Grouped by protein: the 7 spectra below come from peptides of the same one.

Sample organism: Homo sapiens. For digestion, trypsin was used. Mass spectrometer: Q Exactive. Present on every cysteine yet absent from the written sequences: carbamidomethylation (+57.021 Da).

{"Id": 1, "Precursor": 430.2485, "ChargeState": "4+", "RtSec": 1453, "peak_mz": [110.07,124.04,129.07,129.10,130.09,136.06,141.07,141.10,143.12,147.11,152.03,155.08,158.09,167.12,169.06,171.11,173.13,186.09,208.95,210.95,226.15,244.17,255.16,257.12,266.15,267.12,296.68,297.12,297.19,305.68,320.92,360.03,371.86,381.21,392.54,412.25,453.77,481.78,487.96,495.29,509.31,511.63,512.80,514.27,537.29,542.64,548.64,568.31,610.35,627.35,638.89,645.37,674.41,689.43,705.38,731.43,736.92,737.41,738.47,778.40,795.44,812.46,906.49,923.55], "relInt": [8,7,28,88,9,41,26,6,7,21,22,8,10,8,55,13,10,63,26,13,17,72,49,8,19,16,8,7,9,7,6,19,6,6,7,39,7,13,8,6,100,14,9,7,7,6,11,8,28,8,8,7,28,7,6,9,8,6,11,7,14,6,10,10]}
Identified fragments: 147.11 (y1) | 244.17 (y2) | 412.25 (y4) | 509.31 (y5) | 255.16 (y5++) | 610.35 (y6) | 305.68 (y6++) | 453.77 (y9++) | 638.89 (y12++) | 674.41 (y13++) | 731.43 (y14++) | 487.96 (y14+++) | 511.63 (y15+++) | 186.09 (b2) | 257.12 (b3) | 129.10 (y1-H2O) | 130.09 (y1-NH3) | 226.15 (y2-H2O) | 297.19 (y3-H2O) | 296.68 (y6-H2O++) | 169.06 (b2-NH3) | 158.09 (a2) | 266.15 (internal-PPA)
Top hit: GQANATRIPAKTPPAPK, 0.99

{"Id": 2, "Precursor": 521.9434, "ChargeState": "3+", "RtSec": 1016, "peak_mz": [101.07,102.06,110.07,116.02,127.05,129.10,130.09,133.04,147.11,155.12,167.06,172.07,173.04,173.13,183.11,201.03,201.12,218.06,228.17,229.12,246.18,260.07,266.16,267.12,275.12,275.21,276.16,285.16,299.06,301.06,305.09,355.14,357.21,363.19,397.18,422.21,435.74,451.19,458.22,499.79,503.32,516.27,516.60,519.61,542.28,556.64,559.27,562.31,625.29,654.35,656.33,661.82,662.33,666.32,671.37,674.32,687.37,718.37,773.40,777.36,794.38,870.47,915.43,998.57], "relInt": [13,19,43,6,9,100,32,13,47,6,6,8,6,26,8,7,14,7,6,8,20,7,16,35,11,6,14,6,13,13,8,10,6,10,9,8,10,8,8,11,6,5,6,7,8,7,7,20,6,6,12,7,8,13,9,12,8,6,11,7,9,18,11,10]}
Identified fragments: 147.11 (y1) | 451.19 (y4) | 666.32 (y6) | 794.38 (y7) | 661.82 (y12++) | 718.37 (y13++) | 357.21 (b3) | 671.37 (b6) | 129.10 (y1-H2O) | 130.09 (y1-NH3) | 777.36 (y7-NH3) | 654.35 (b6-NH3) | 516.27 (precursor-NH3+++) | 101.07 (immonium Q) | 133.04 (immonium C(cam)) | 516.60 (precursor-NH3+++ isotope)
Top hit: KLDLSNVQSKCGSK, 0.99

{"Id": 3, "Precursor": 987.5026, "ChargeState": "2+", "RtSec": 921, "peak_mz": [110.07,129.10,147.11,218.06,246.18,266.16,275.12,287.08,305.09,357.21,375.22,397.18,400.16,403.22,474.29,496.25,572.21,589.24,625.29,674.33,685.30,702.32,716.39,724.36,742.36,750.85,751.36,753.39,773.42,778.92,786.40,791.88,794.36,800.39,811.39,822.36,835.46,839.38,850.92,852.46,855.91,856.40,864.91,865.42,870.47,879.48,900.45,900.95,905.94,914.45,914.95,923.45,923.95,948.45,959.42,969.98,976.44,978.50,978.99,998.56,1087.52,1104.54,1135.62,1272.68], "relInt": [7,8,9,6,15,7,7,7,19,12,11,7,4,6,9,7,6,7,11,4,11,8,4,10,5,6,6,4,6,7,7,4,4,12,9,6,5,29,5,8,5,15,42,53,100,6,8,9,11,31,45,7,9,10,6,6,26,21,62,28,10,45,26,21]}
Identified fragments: 147.11 (y1) | 246.18 (y2) | 375.22 (y3) | 474.29 (y4) | 716.39 (y7) | 773.42 (y8) | 870.47 (y9) | 998.56 (y10) | 1135.62 (y11) | 1272.68 (y12) | 778.92 (y15++) | 835.46 (y16++) | 218.06 (b2) | 305.09 (b3) | 589.24 (b6) | 702.32 (b7) | 839.38 (b8) | 976.44 (b9) | 1104.54 (b10) | 750.85 (b15++) | 800.39 (b16++) | 864.91 (b17++) | 914.45 (b18++) | 129.10 (y1-H2O) | 357.21 (y3-H2O) | 852.46 (y9-H2O) | 287.08 (b3-H2O) | 400.16 (b4-H2O) | 572.21 (b6-NH3) | 685.30 (b7-NH3) | 822.36 (b8-NH3) | 959.42 (b9-NH3) | 1087.52 (b10-NH3) | 791.88 (b16-NH3++) | 855.91 (b17-H2O++) | 856.40 (b17-NH3++) | 905.94 (b18-NH3++) | 674.33 (a7) | 811.39 (a8) | 948.45 (a9) | 978.50 (precursor-H2O++) | 978.99 (precursor-NH3++) | 266.16 (internal-HK) | 275.12 (internal-HH) | 397.18 (internal-PGGGQ) | 403.22 (internal-HHK) | 496.25 (internal-PGGGQV) | 110.07 (immonium H) | 751.36 (b15++ isotope) | 865.42 (b17++ isotope) | 914.95 (b18++ isotope)
Top hit: CGSLGNIHHKPGGGQVEVK, 0.99

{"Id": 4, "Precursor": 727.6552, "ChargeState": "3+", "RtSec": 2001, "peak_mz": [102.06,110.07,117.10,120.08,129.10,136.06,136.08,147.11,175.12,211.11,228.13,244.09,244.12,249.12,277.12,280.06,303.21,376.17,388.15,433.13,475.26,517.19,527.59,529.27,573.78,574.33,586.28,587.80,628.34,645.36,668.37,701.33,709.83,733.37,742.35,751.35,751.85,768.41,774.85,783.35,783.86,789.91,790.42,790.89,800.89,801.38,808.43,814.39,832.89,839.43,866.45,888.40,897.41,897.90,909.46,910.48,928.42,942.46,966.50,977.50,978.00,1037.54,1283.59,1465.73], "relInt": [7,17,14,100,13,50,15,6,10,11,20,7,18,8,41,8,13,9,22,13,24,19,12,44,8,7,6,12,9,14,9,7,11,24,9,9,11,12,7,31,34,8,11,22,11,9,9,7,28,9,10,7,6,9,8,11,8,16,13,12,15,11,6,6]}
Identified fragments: 147.11 (y1) | 303.21 (y2) | 475.26 (y4) | 645.36 (y6) | 808.43 (y7) | 966.50 (y9) | 1037.54 (y10) | 587.80 (y11++) | 709.83 (y13++) | 783.35 (y14++) | 832.89 (y15++) | 897.41 (y16++) | 388.15 (b3) | 517.19 (b4) | 129.10 (y1-H2O) | 628.34 (y6-NH3) | 790.42 (y7-H2O) | 751.35 (y14-CH4SO++) | 774.85 (y14-NH3++) | 800.89 (y15-CH4SO++) | 888.40 (y16-H2O++) | 228.13 (internal-GLG) | 249.12 (internal-EF-CO) | 277.12 (internal-EF) | 102.06 (immonium E) | 110.07 (immonium H) | 120.08 (immonium F) | 136.08 (immonium Y) | 751.85 (y14-CH4SO++ isotope) | 783.86 (y14++ isotope) | 897.90 (y16++ isotope)
Top hit: [Gln->pyro-Glu]-QEFEVM[Oxidation]EDHAGTYGLGDRK, 0.99

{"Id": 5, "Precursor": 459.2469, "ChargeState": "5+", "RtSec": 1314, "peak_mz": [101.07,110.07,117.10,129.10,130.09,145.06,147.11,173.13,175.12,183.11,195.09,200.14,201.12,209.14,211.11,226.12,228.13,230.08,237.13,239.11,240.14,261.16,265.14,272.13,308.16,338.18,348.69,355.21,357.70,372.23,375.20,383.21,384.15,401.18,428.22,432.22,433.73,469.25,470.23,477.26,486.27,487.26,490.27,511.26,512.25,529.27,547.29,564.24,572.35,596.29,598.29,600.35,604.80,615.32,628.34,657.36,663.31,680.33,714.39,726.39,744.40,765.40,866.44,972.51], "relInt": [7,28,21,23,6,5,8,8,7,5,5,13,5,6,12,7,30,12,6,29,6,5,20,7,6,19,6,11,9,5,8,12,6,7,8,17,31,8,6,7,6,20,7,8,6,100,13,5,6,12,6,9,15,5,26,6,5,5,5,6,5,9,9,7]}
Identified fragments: 147.11 (y1) | 261.16 (y2) | 375.20 (y4) | 432.22 (y5) | 529.27 (y6) | 265.14 (y6++) | 628.34 (y7) | 765.40 (y8) | 383.21 (y8++) | 866.44 (y9) | 433.73 (y9++) | 490.27 (y10++) | 547.29 (y11++) | 604.80 (y12++) | 272.13 (b2) | 714.39 (b6) | 357.70 (b6++) | 486.27 (b9++) | 129.10 (y1-H2O) | 130.09 (y1-NH3) | 512.25 (y6-NH3) | 596.29 (y12-NH3++) | 348.69 (b6-H2O++) | 477.26 (b9-H2O++) | 145.06 (internal-GS) | 173.13 (internal-SL-CO) | 183.11 (internal-SL-H2O) | 200.14 (internal-VQ-CO) | 201.12 (internal-SL) | 209.14 (internal-HV-CO) | 228.13 (internal-VQ) | 230.08 (internal-DN) | 237.13 (internal-HV) | 239.11 (internal-TH) | 338.18 (internal-THV) | 101.07 (immonium Q) | 110.07 (immonium H)
Top hit: DRVQSKIGSLDNITHVPGGGNK, 0.99

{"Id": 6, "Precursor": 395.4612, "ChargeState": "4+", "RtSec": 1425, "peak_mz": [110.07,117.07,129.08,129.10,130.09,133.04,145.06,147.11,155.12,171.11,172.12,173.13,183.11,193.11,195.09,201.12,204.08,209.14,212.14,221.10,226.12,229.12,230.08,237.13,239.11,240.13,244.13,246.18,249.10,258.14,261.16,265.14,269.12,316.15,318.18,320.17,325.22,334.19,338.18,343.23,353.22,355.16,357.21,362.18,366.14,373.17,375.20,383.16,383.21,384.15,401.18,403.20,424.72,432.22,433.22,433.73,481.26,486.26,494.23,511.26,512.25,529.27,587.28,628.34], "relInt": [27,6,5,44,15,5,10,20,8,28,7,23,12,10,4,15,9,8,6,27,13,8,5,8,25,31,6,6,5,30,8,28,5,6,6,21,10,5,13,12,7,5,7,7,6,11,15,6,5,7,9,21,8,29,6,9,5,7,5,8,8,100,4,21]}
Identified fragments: 147.11 (y1) | 261.16 (y2) | 318.18 (y3) | 375.20 (y4) | 432.22 (y5) | 529.27 (y6) | 265.14 (y6++) | 628.34 (y7) | 433.73 (y9++) | 171.11 (b2) | 258.14 (b3) | 486.26 (b5) | 129.10 (y1-H2O) | 130.09 (y1-NH3) | 244.13 (y2-NH3) | 512.25 (y6-NH3) | 424.72 (y9-H2O++) | 481.26 (y10-H2O++) | 240.13 (b3-H2O) | 353.22 (b4-H2O) | 117.07 (internal-GS-CO) | 145.06 (internal-GS) | 173.13 (internal-SL-CO) | 183.11 (internal-SL-H2O) | 201.12 (internal-SL) | 209.14 (internal-HV-CO) | 221.10 (internal-TH-H2O) | 229.12 (internal-LD) | 230.08 (internal-DN) | 237.13 (internal-HV) | 239.11 (internal-TH) | 269.12 (internal-PGGG) | 316.15 (internal-SLD) | 320.17 (internal-THV-H2O) | 334.19 (internal-HVP) | 338.18 (internal-THV) | 373.17 (internal-GSLD) | 110.07 (immonium H)
Top hit: IGSLDNITHVPGGGNK, 0.99

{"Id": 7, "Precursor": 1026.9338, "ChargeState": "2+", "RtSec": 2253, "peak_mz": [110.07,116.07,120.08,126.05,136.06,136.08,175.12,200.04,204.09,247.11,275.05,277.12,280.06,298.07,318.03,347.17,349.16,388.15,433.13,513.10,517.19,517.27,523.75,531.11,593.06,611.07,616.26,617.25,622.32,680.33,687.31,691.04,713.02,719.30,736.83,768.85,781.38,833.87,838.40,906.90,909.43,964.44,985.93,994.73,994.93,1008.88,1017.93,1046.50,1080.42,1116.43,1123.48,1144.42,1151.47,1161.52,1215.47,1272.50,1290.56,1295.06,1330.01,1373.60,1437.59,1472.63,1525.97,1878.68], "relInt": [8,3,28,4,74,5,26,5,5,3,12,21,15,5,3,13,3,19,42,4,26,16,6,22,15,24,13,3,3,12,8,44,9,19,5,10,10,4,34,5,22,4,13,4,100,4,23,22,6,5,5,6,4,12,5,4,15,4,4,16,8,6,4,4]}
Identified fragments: 175.12 (y1) | 347.17 (y3) | 517.27 (y5) | 680.33 (y6) | 781.38 (y7) | 838.40 (y8) | 909.43 (y9) | 1046.50 (y10) | 523.75 (y10++) | 1161.52 (y11) | 1290.56 (y12) | 1437.59 (y13) | 719.30 (y13++) | 768.85 (y14++) | 906.90 (y16++) | 388.15 (b3) | 517.19 (b4) | 616.26 (b5) | 1144.42 (b9) | 1215.47 (b10) | 1272.50 (b11) | 1373.60 (y13-CH4SO) | 687.31 (y13-CH4SO++) | 1151.47 (b10-CH4SO) | 1116.43 (a9) | 994.93 (precursor-CH4SO++) | 1017.93 (precursor-H2O++) | 247.11 (internal-VM[Oxidation]) | 277.12 (internal-EF) | 110.07 (immonium H) | 120.08 (immonium F) | 136.08 (immonium Y)
Top hit: [Gln->pyro-Glu]-QEFEVM[Oxidation]EDHAGTYGLGDR, 0.99

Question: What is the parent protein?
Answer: Microtubule-associated protein tau (MAPT, P10636).

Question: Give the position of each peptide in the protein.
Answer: QEFEVMEDHAGTYGLGDR (6-23), QEFEVMEDHAGTYGLGDRK (6-24), GQANATRIPAKTPPAPK (481-497), KLDLSNVQSKCGSK (598-611), CGSLGNIHHKPGGGQVEVK (639-657), DRVQSKIGSLDNITHVPGGGNK (665-686), IGSLDNITHVPGGGNK (671-686).

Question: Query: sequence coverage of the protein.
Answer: Coverage by residue: 91 of 758 (12%).